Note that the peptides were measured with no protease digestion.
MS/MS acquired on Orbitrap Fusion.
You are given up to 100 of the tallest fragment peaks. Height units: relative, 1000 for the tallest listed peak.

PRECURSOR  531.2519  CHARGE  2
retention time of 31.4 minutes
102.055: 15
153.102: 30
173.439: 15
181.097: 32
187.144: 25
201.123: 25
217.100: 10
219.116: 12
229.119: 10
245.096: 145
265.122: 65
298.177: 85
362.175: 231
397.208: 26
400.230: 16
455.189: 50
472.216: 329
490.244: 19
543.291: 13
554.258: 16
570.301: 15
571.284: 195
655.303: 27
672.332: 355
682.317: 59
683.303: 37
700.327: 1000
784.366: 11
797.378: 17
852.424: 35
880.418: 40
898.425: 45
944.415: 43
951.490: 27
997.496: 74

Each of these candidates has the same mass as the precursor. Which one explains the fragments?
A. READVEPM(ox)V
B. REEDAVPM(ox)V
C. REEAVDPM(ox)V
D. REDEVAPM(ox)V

Candidate A.

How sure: 0.99
Fragment matches:
102.055 immonium E
201.123 y2-CH4SO
217.100 internal-PM(ox)-CO
229.119 internal-VE
245.096 internal-PM(ox)
265.122 y2
298.177 y3-CH4SO
362.175 y3
455.189 b4-NH3
472.216 b4
543.291 a5
554.258 b5-NH3
571.284 b5
672.332 a6
682.317 b6-H2O
683.303 b6-NH3
700.327 b6
797.378 b7
880.418 b8-CH4SO
944.415 b8